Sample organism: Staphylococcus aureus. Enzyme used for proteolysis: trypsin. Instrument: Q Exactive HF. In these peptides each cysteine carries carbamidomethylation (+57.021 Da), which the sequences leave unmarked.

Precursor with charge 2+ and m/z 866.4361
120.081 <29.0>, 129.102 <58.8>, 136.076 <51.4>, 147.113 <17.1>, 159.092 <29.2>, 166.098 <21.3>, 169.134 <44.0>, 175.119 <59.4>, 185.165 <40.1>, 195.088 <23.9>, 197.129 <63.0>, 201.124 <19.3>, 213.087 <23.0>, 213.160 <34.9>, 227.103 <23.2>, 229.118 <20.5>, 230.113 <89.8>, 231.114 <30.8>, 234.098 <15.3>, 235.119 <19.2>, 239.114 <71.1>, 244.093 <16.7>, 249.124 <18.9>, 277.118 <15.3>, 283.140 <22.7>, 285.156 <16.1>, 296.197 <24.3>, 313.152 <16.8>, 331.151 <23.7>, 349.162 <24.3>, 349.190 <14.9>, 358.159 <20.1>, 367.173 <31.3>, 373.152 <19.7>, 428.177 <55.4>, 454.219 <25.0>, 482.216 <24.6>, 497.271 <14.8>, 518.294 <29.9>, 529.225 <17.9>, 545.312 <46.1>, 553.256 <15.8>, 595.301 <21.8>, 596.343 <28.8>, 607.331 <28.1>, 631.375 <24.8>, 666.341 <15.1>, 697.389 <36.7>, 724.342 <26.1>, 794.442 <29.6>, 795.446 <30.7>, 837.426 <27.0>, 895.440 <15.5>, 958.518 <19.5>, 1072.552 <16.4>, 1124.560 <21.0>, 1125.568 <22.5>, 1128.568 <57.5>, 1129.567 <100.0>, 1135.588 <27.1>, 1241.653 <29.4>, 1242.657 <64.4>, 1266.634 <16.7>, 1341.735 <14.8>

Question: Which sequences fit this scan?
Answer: HTGWIEILGAGMVHPN
How sure: 99%

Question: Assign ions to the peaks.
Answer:
* 159.09 = immonium W
* 213.09 = y2-NH3
* 230.11 = y2
* 239.11 = b2
* 349.16 = y3-H2O
* 367.17 = y3
* 454.22 = a4
* 482.22 = b4
* 595.30 = b5
* 724.34 = b6
* 837.43 = b7
* 895.44 = y9
* 1135.59 = b11
* 1266.63 = b12